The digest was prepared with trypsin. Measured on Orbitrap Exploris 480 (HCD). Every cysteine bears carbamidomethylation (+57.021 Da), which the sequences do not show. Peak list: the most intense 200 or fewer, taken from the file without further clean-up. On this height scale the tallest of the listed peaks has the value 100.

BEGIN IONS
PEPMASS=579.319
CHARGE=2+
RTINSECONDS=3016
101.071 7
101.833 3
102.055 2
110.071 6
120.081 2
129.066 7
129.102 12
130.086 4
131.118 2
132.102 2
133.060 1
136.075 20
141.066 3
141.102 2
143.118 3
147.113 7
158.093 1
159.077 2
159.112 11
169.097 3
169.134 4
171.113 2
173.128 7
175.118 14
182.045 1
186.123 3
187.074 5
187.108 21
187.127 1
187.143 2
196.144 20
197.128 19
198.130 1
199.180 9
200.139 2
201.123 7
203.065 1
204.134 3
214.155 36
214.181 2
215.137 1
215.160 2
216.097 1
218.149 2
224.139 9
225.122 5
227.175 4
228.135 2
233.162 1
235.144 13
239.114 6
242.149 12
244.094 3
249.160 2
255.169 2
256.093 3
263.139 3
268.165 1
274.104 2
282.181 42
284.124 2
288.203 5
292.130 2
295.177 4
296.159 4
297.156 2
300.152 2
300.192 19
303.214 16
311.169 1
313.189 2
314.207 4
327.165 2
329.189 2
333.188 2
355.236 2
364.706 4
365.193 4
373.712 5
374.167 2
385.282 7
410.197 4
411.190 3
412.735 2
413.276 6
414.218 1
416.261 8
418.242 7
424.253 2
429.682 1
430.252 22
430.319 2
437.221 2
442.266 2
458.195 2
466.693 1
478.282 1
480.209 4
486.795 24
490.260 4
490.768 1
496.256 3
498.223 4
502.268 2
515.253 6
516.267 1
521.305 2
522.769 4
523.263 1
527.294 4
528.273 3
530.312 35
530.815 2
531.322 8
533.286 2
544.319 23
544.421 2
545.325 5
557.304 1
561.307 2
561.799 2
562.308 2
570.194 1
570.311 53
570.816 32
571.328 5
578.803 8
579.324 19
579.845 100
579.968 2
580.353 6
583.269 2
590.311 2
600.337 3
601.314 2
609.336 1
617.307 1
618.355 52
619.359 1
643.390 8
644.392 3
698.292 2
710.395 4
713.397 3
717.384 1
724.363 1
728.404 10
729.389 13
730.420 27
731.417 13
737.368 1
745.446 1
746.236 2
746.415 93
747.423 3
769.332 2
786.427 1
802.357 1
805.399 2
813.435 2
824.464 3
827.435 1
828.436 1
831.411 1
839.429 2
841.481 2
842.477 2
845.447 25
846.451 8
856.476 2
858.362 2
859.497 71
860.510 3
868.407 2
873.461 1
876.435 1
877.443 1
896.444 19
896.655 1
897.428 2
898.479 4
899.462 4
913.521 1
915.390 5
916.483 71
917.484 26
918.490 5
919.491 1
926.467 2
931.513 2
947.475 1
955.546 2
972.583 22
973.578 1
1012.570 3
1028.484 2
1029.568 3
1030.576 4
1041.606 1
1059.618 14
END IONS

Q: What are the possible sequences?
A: QIADSVQQLR
Confidence: 0.99

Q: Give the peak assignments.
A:
y1: 175.12
y2: 288.20
y3: 416.26
y4: 544.32
y5: 643.39
y6: 730.42
y7: 845.45
y8: 916.48
y9: 1029.57
b2: 242.15
b3: 313.19
y1-NH3: 158.09
y4-NH3: 527.29
y6-NH3: 713.40
y7-H2O: 827.44
y7-H2O²⁺: 414.22
y8-H2O: 898.48
y8-NH3: 899.46
b2-H2O: 224.14
b2-NH3: 225.12
b3-H2O: 295.18
b3-NH3: 296.16
b4-NH3: 411.19
b5-NH3: 498.22
b7-H2O: 724.36
a1: 101.07
a2: 214.16
precursor-H2O²⁺: 570.31
internal ADS-H2O: 256.09
internal ADS: 274.10
a2 13C: 215.16
y4 13C: 545.33
precursor-H2O²⁺ 13C: 570.82
y5 13C: 644.39
y6 13C: 731.42
y7-H2O 13C: 828.44
y7 13C: 846.45
y8 13C: 917.48
y8 13C2: 918.49
y8 13C3: 919.49
Looks chimeric with: VSIIQSIDRK [z=2] - y1 147.11, b2 187.11, b3 300.19, y2 303.21, b4 413.28, y3 418.24, y4 531.32, y5 618.36, y6 746.42, b8 856.48, y7 859.50, y8 972.58, b9 1012.57, y9 1059.62